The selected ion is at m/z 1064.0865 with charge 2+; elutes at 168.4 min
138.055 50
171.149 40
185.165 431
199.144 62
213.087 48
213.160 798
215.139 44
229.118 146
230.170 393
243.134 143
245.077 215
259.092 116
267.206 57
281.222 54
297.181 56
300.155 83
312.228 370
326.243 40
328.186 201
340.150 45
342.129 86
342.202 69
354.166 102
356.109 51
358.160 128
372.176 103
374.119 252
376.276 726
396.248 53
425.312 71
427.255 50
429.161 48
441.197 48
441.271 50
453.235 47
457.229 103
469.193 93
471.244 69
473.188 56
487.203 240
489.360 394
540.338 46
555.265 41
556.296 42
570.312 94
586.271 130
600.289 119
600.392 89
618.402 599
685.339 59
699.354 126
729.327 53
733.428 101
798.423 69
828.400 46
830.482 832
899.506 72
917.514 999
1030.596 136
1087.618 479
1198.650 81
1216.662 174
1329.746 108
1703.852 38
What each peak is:
376.276	y1 +K(tmt)
489.360	y2 +L
618.402	y3 +E
733.428	y4 +D
830.482	y5 +P
917.514	y6 +S
1030.596	y7 +I
1087.618	y8 +G
1216.662	y9 +E
1329.746	y10 +L
213.160	b2 +LV
312.228	b3 +V
425.312	b4 +L
540.338	b5 +D
798.423	b7 +EE
600.392	y3-18
899.506	y6-18
1198.650	y9-18
185.165	a2
171.149	int VV-28
199.144	int VV
213.087	int PD
215.139	int EL-28
229.118	int LD
243.134	int EL
245.077	int DE
259.092	int EE
300.155	int LEG
328.186	int VLD
340.150	int LDE-18
342.129	int PDE
354.166	int EEL-18
356.109	int DEE-18
358.160	int LDE
372.176	int EEL
374.119	int DEE
427.255	int VVLD
429.161	int SPDE
457.229	int VLDE
487.203	int LDEE
230.170	whole tag
Possible identities:
1. LVVLDEELEGISPDELK(tmt)	confident
Formula: C92[13C]4H160N19[15N]O33
Monoisotopic mass: 2126.1561 Da
Precursor mass error: +1.1 ppm
Share of listed intensity explained: 86%
Cleavages seen: 14 of 16
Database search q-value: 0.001
From protein: Glia maturation factor beta (GMFB, P60983)
Position in protein: 42-58
Order taken from the database: L1-V2

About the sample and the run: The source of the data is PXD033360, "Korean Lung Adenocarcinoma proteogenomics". The sample is from Homo sapiens. Recorded for this sample: material: lung tissue; clinical group: never-smoker lung adenocarcinoma without EGFR or ALK alteration; extract: tryptic peptides, high-pH reversed-phase fraction, global proteome; fraction: 12. Proteins were proteolysed with trypsin. The fragmentation method was HCD, and the measurements were made on Q Exactive.